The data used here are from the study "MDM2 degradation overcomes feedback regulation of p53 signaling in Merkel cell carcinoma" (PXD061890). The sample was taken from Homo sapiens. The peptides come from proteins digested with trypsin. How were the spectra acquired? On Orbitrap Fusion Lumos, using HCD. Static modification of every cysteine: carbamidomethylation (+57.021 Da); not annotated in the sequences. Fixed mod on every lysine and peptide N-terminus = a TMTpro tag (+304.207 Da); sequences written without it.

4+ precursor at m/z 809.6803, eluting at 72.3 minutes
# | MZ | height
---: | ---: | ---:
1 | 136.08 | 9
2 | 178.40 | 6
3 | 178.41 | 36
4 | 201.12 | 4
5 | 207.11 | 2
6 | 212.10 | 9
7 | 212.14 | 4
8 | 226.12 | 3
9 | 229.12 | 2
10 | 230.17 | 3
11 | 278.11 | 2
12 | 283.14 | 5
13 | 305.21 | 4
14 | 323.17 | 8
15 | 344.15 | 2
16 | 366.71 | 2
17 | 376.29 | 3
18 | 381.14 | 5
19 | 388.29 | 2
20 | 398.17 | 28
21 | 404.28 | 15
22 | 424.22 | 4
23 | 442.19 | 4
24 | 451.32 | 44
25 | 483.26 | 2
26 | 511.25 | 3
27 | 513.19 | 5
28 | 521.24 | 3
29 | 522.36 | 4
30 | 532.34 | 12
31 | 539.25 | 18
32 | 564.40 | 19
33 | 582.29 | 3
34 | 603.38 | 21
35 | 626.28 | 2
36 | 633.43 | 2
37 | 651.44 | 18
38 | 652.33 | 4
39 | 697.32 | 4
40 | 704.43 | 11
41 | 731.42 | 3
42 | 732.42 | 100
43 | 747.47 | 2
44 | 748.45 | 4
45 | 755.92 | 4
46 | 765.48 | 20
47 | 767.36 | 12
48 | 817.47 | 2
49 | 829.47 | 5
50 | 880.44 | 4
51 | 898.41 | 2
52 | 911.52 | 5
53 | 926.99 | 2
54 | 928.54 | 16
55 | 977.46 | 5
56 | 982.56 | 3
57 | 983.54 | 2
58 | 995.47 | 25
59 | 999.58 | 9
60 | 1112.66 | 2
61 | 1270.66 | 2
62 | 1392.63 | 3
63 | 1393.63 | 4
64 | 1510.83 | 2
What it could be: {"VQAEPPQTDIDLDPNADLAYNSLK": "near certain"}
Calculated mass: 3234.6905 Da; Precursor mass error: +0.5 ppm; Explained intensity: 74%; Bonds covered: 14 of 23; Source protein: Unconventional myosin-Vb (MYO5B, Q9ULV0); Neutral mass: 3234.692 Da; Order taken from the database: P6-D9, D11-D17
Peak labels:
* 451.32 = y1
* 564.40 = y2
* 651.44 = y3
* 765.48 = y4
* 928.54 = y5
* 999.58 = y6
* 1112.66 = y7
* 926.99 = y14^2+
* 404.28 = b1
* 532.34 = b2
* 603.38 = b3
* 732.42 = b4
* 829.47 = b5
* 1270.66 = b9
* 633.43 = y3-H2O
* 747.47 = y4-H2O
* 748.45 = y4-NH3
* 911.52 = y5-NH3
* 982.56 = y6-NH3
* 376.29 = a1
* 704.43 = a4
* 201.12 = internal-SL
* 212.10 = internal-PN
* 226.12 = internal-PQ
* 229.12 = internal-DI
* 278.11 = internal-YN
* 283.14 = internal-PNA
* 323.17 = internal-PPQ
* 344.15 = internal-DID
* 398.17 = internal-DPNA
* 424.22 = internal-PPQT
* 442.19 = internal-PQTD
* 511.25 = internal-PNADL
* 539.25 = internal-PPQTD
* 582.29 = internal-PNADLA
* 652.33 = internal-PPQTDI
* 136.08 = Imm-Y
* 305.21 = cleaved tag